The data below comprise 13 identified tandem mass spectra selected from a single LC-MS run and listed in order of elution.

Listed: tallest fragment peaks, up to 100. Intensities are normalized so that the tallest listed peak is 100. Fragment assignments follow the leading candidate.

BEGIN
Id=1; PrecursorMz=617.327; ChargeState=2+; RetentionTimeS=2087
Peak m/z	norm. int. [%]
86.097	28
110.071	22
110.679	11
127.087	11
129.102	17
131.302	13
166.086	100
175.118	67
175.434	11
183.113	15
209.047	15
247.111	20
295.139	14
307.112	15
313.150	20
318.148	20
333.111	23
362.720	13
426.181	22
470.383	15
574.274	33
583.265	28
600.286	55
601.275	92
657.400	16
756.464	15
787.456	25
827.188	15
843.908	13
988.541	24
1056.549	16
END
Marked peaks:
787.46: y7
247.11: b2
318.15: b3
129.10: y1-H2O
183.11: b2-CH4SO
86.10: Imm-L/I
Sequences that fit:
1) VM[Oxidation]AELAQQLSK (0.90)
Matched intensity: 16%
Order not shown by the fragments: V1-M2, L5-K11

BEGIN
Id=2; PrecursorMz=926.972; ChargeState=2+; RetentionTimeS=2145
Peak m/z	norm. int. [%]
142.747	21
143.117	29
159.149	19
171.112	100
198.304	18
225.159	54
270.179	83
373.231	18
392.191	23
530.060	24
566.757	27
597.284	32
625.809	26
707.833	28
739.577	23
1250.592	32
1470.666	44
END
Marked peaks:
392.19: y3
597.28: y11²⁺
1250.59: y12
625.81: y12²⁺
1470.67: y14
171.11: b2
270.18: b3
143.12: a2
Sequences that fit:
1) VAVIGYGSQGHAHALNMK (0.90)
Matched intensity: 62%
Order not shown by the fragments: V1-A2, G5-Y6, S8-L15, N16-K18

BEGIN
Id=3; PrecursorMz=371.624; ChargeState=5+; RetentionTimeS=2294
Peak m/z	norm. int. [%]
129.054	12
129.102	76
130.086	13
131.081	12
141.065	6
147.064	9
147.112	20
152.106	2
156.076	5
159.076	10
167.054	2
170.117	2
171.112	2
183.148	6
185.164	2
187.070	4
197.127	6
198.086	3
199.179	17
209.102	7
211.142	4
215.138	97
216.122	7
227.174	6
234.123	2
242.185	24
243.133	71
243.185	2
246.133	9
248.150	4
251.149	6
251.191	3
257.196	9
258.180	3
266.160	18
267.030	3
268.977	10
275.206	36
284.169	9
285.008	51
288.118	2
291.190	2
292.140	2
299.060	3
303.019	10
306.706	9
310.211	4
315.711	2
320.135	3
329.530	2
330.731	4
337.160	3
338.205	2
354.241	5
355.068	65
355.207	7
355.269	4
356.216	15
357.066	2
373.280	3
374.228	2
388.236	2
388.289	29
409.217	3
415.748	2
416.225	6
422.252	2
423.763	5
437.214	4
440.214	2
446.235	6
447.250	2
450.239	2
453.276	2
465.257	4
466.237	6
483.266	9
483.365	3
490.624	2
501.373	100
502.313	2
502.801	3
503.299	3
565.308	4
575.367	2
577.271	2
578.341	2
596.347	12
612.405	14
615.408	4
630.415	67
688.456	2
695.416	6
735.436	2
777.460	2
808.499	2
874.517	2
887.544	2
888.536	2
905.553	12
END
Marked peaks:
147.11: y1
284.17: y2
355.21: y3
483.27: y4
596.35: y5
695.42: y6
808.50: y7
905.55: y8
453.28: y8²⁺
735.44: y13²⁺
490.62: y13³⁺
227.17: b2
129.10: y1-H2O
130.09: y1-NH3
266.16: y2-H2O
465.26: y4-H2O
466.24: y4-NH3
777.46: b15-NH3²⁺
199.18: a2
Sequences that fit:
1) ILGTGELHKPLVIQAHK (0.90)
Matched intensity: 21%
Order not shown by the fragments: G3-T4, G5-K9

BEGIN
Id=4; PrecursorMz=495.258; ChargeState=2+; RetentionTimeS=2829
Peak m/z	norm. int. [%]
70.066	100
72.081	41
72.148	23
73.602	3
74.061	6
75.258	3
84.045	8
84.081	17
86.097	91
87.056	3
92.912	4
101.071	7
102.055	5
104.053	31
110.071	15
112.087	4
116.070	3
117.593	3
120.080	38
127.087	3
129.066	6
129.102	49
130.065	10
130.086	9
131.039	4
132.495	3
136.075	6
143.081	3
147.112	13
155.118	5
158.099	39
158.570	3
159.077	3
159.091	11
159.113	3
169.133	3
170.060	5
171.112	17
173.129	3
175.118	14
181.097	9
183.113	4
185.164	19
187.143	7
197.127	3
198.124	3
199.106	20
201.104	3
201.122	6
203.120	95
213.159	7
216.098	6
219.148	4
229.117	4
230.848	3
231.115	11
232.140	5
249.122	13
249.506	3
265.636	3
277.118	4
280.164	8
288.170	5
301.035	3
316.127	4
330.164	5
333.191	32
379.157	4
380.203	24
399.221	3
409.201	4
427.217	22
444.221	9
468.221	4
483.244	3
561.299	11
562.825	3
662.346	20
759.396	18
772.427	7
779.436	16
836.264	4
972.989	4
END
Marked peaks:
147.11: y1
333.19: y2
561.30: y4
662.35: y5
759.40: y6
380.20: y6²⁺
231.12: b2
129.10: y1-H2O
130.09: y1-NH3
444.22: y3-H2O
203.12: a2
169.13: internal-VP-CO
171.11: internal-PT-CO
173.13: internal-TV-CO
181.10: internal-PT-H2O
183.11: internal-TV-H2O
197.13: internal-VP
199.11: internal-PT
201.12: internal-TV
229.12: internal-VE
316.13: internal-EW
330.16: internal-TVE
427.22: internal-PTVE
70.07: Imm-P
72.08: Imm-V
74.06: Imm-T
84.05: Imm-E-H2O
84.08: Imm-K-NH3
102.06: Imm-E
104.05: Imm-M
159.09: Imm-W
Sequences that fit:
1) MVPTVEWK (0.99)
Matched intensity: 58%
Order not shown by the fragments: M1-V2, V5-E6

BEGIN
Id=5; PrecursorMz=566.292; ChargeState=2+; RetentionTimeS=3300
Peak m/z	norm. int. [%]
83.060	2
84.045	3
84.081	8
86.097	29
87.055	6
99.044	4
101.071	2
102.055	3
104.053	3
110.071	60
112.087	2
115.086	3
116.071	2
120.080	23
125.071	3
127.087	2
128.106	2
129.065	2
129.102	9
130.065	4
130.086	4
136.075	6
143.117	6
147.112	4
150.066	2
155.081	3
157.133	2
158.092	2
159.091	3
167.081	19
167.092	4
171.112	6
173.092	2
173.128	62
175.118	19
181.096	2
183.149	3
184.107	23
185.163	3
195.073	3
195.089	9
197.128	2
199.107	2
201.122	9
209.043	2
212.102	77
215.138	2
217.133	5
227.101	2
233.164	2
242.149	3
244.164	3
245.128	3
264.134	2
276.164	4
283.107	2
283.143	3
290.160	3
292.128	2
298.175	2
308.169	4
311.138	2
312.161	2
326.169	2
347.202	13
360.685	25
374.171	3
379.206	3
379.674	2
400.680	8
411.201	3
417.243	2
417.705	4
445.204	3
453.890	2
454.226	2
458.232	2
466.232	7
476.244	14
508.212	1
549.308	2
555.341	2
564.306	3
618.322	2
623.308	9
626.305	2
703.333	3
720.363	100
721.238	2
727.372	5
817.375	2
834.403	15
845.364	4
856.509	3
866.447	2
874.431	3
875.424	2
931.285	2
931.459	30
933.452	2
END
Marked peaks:
175.12: y1
276.16: y2
347.20: y3
476.24: y4
623.31: y5
312.16: y5²⁺
720.36: y6
360.69: y6²⁺
834.40: y7
417.71: y7²⁺
931.46: y8
466.23: y8²⁺
201.12: b2
298.18: b3
158.09: y1-NH3
458.23: y4-H2O
703.33: y6-NH3
817.38: y7-NH3
173.13: a2
155.08: internal-AT-H2O
173.09: internal-AT
184.11: internal-PN-CO
212.10: internal-PN
217.13: internal-PF-CO
245.13: internal-PF
374.17: internal-PFE
445.20: internal-PFEA
84.05: Imm-E-H2O
86.10: Imm-L/I
87.06: Imm-N
102.06: Imm-E
112.09: Imm-R-NH3
120.08: Imm-F
Sequences that fit:
1) SLPNPFEATR (0.99)
Matched intensity: 65%
Order not shown by the fragments: S1-L2
Probably mixed in: HGLAIGHGHGPTDHFYFLER (4+, m/z 566.03): b3 308.17, b4 379.21, y3 417.24, b6 549.31, y5 727.37

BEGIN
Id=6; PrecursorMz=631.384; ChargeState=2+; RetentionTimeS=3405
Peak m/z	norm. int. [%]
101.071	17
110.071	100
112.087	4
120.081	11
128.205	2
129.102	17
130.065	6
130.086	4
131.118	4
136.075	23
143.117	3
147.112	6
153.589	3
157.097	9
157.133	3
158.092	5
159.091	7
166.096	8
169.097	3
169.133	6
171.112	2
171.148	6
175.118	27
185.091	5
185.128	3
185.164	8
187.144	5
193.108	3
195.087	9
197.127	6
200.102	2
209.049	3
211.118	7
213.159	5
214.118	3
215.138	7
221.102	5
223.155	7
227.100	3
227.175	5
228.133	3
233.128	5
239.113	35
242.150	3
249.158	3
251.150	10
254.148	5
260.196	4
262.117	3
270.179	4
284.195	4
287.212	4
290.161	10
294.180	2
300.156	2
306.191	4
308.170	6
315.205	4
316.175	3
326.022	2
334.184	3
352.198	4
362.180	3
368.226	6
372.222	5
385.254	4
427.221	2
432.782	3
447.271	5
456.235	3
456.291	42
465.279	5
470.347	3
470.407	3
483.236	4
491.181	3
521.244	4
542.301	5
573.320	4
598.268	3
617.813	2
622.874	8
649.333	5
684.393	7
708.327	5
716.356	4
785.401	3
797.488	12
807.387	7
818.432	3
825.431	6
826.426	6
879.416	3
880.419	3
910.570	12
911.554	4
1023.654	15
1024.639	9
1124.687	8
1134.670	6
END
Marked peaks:
175.12: y1
385.25: y3
456.29: y4
684.39: y6
797.49: y7
910.57: y8
1023.65: y9
1124.69: y10
239.11: b2
352.20: b3
465.28: b4
158.09: y1-NH3
368.23: y3-NH3
221.10: b2-H2O
334.18: b3-H2O
447.27: b4-H2O
211.12: a2
622.87: precursor-NH3²⁺
169.10: internal-AP
187.14: internal-TL-CO
197.13: internal-TL-H2O
215.14: internal-TL
227.18: internal-LL
300.16: internal-IDA
110.07: Imm-H
112.09: Imm-R-NH3
Sequences that fit:
1) HTLLIIDAPIR (0.99)
Matched intensity: 47%
Order not shown by the fragments: I6-D7, P9-I10

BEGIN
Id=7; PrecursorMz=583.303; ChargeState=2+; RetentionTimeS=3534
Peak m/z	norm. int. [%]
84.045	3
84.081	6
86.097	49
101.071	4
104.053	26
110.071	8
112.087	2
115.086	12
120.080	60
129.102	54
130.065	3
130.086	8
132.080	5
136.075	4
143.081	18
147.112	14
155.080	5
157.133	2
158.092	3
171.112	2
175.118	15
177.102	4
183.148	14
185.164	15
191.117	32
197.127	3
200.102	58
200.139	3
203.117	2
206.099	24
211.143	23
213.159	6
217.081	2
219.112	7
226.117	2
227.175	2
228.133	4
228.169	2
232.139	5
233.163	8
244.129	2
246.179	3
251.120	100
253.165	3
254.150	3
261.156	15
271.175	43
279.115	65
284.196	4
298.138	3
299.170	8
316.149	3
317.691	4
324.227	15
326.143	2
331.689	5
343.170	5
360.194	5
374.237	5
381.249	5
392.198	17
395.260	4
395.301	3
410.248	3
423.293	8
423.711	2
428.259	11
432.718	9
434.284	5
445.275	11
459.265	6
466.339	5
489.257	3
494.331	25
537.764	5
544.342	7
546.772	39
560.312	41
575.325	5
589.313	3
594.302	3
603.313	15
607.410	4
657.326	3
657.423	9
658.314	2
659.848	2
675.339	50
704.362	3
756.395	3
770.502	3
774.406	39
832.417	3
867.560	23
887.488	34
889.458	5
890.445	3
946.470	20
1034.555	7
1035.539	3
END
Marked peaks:
175.12: y1
232.14: y2
360.19: y3
459.27: y4
560.31: y5
675.34: y6
774.41: y7
887.49: y8
1034.56: y9
279.12: b2
392.20: b3
158.09: y1-NH3
343.17: y3-NH3
657.33: y6-H2O
658.31: y6-NH3
756.40: y7-H2O
251.12: a2
185.16: internal-LV-CO
200.14: internal-VQ-CO
213.16: internal-LV
217.08: internal-DT
228.13: internal-VQ
298.14: internal-VDT-H2O
316.15: internal-VDT
84.05: Imm-Q-NH3
86.10: Imm-L/I
101.07: Imm-Q
104.05: Imm-M
112.09: Imm-R-NH3
120.08: Imm-F
Sequences that fit:
1) MFLVDTVQGR (0.99)
Matched intensity: 46%
Order not shown by the fragments: none
Probably mixed in: AAGVPLIVAINK (2+, m/z 583.37): b2 143.08, y1 147.11, b3 200.10, y2 261.16, b4 299.17, y3 374.24, y4 445.28, y5 544.34, y6 657.42, y8 867.56

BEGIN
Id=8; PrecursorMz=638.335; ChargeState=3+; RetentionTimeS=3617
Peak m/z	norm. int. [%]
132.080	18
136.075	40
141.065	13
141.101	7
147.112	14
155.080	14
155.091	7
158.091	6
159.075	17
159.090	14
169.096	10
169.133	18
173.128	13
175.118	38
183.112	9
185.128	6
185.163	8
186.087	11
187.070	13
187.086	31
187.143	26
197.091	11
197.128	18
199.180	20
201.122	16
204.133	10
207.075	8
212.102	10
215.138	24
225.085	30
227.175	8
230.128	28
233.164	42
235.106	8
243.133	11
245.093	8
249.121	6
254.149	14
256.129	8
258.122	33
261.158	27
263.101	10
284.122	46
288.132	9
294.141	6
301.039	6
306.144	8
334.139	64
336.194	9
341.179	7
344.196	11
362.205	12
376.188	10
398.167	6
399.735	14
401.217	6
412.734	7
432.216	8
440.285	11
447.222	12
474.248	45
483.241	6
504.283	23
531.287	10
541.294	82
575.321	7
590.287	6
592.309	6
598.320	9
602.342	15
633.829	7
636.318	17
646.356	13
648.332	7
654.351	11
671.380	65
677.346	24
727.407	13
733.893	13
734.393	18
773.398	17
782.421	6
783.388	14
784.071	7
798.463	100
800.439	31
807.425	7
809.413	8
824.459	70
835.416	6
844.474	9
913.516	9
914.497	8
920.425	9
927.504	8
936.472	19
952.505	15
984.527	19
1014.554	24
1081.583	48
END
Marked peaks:
175.12: y1
474.25: y4
602.34: y5
798.46: y7
399.74: y7²⁺
927.50: y8
984.53: y9
1081.58: y10
541.29: y10²⁺
598.32: y11²⁺
633.83: y12²⁺
677.35: y13²⁺
733.89: y14²⁺
187.07: b2
334.14: b3
447.22: b4
158.09: y1-NH3
159.08: a2
306.14: a3
284.12: internal-PGE
376.19: internal-DFL
398.17: internal-NPGE
734.39: y14²⁺ M+1
Sequences that fit:
1) ADFLLSANPGEPVKPMAR (0.99)
Matched intensity: 35%
Order not shown by the fragments: A1-D2, P12-V13, P15-A17

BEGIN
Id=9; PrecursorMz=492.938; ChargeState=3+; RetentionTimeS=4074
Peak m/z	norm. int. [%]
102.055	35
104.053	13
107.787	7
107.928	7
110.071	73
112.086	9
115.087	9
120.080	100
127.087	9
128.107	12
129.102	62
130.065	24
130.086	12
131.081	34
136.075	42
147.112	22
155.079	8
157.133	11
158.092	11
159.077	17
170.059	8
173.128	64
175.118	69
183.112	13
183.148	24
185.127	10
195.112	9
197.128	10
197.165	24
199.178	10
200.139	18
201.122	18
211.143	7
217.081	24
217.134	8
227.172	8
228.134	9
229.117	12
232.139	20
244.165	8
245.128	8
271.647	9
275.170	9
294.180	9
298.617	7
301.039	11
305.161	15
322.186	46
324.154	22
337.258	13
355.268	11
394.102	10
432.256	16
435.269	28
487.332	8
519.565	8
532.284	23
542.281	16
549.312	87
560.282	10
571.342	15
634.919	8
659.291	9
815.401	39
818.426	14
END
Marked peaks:
175.12: y1
322.19: y2
435.27: y3
549.31: y4
355.27: b3
571.34: b5
158.09: y1-NH3
305.16: y2-NH3
532.28: y4-NH3
337.26: b3-H2O
102.06: Imm-E
112.09: Imm-R-NH3
120.08: Imm-F
Sequences that fit:
1) KLISEEDLNLFR (0.99)
Matched intensity: 34%
Order not shown by the fragments: K1-I3, S4-E5, E6-L8

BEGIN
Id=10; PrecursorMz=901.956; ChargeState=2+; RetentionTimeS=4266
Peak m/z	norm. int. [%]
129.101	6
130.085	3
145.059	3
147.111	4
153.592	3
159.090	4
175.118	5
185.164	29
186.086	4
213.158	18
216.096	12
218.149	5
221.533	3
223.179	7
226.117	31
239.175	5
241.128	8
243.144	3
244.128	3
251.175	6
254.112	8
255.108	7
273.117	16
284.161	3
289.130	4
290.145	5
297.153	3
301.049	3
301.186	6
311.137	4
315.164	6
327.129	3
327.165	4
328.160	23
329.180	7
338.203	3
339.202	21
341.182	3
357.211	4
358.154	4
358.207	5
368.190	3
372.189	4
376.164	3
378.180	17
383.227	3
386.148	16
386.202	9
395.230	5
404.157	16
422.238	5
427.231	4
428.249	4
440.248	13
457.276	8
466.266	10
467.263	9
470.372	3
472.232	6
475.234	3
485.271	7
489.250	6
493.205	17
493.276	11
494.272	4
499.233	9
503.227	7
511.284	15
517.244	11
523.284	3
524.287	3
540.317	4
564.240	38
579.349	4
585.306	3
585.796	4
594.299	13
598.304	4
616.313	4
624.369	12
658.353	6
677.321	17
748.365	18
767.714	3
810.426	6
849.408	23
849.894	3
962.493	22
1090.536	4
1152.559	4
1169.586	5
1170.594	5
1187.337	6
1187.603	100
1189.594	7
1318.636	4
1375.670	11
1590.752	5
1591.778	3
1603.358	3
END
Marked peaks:
147.11: y1
218.15: y2
378.18: y3
493.21: y4
564.24: y5
677.32: y6
748.37: y7
849.41: y8
962.49: y9
1090.54: y10
1187.60: y11
594.30: y11²⁺
1318.64: y12
1375.67: y13
1590.75: y16
213.16: b2
357.21: b4
428.25: b5
485.27: b6
616.31: b7
129.10: y1-H2O
130.09: y1-NH3
1169.59: y11-H2O
1170.59: y11-NH3
585.31: y11-H2O²⁺
585.80: y11-NH3²⁺
339.20: b4-H2O
467.26: b6-H2O
598.30: b7-H2O
185.16: a2
457.28: a6
145.06: internal-SG
186.09: internal-GAG
216.10: internal-SGA
226.12: internal-PQ
244.13: internal-VSG
273.12: internal-SGAG
315.16: internal-VSGA
440.25: internal-PQLT
511.28: internal-PQLTA
624.37: internal-PQLTAI
Sequences that fit:
1) IVSGAGMPQLTAIADC[Carbamidomethyl]AK (0.99)
Matched intensity: 62%
Order not shown by the fragments: I1-V2, S3-G4

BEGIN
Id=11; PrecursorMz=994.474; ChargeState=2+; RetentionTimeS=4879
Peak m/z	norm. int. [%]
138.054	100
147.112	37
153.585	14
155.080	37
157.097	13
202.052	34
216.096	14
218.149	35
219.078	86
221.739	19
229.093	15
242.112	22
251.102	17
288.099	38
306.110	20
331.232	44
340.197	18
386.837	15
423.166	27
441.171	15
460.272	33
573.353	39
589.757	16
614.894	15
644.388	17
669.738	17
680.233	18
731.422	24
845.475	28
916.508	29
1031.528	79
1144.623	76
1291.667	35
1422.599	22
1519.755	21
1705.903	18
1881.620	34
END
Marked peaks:
147.11: y1
218.15: y2
331.23: y3
460.27: y4
573.35: y5
644.39: y6
731.42: y7
845.48: y8
916.51: y9
1031.53: y10
1144.62: y11
1291.67: y12
1519.76: y14
219.08: b2
306.11: b3
155.08: b2-CH4SO
242.11: b3-CH4SO
288.10: b3-H2O
680.23: b6-NH3
229.09: internal-NN
251.10: internal-SY
Sequences that fit:
1) AM[Oxidation]SYNNFLDANSALELAK (0.99)
Matched intensity: 66%
Order not shown by the fragments: A1-M2

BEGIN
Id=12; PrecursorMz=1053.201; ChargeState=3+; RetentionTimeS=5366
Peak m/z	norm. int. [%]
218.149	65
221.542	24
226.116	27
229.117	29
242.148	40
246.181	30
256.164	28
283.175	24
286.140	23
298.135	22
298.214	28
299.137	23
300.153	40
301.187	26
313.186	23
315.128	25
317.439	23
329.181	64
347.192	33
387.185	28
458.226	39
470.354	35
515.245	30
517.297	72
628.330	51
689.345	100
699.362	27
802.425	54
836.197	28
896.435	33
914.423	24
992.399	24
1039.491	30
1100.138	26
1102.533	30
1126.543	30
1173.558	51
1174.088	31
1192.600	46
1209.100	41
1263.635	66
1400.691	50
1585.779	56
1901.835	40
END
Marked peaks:
218.15: y2
347.19: y3
517.30: y5
689.35: y7
802.43: y8
1192.60: y12
1263.64: y13
1400.69: y14
1585.78: y16
1102.53: y21²⁺
1209.10: y24²⁺
298.21: b3
628.33: b7
329.18: y3-H2O
229.12: internal-LD
242.15: internal-AGI
256.16: internal-IAA
286.14: internal-IGD
300.15: internal-ALD
313.19: internal-AGIA
387.19: internal-ALDS
Sequences that fit:
1) LALDSAGIAAAQVDYINAHATSTTIGDAVEAK (0.90)
Matched intensity: 59%
Order not shown by the fragments: L1-L3, D4-G7, Q12-I16, N17-A18, T21-T24, G26-D27, A28-V29, A31-K32

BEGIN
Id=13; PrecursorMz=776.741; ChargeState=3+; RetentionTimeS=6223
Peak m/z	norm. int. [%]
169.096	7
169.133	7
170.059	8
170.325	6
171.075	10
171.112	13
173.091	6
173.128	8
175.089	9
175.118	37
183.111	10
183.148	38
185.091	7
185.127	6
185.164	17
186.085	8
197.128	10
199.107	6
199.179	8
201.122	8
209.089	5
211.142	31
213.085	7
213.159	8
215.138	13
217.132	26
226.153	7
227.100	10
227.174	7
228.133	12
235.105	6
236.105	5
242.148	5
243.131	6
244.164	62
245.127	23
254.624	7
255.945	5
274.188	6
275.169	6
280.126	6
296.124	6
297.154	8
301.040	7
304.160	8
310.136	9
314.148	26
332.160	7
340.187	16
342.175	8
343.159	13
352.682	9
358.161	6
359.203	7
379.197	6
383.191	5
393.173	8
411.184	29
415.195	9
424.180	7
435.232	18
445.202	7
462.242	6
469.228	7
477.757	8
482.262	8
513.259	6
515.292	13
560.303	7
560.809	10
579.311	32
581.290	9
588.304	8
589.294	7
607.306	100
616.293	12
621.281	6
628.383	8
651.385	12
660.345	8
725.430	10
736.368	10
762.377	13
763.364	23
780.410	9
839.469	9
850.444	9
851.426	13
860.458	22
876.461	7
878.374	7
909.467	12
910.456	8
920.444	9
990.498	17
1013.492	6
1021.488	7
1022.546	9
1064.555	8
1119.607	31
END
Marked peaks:
244.16: y2
651.39: y5
909.47: y7
1022.55: y8
1119.61: y9
560.30: y9²⁺
171.11: b2
581.29: b6
226.15: y2-H2O
Sequences that fit:
1) VAPPDTPVPFSTPLEEFFLPK (0.90)
Matched intensity: 13%
Order not shown by the fragments: V1-A2, P3-T6, P7-T12, F17-L19, P20-K21

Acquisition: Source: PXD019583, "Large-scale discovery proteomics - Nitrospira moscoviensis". Sample from Nitrospira moscoviensis. Sample conditions: run type: fraction series; strain: M-1; genome: NZ_CP011801.1; material: cells; medium: NOB mineral salts medium with nitrite; setting: membrane bioreactor, steady state; extract: soluble protein fraction, high pH reversed-phase fractionated; fraction: high pH fraction 6. Proteins were proteolysed with trypsin. The mass spectrometer used for acquisition was Q Exactive.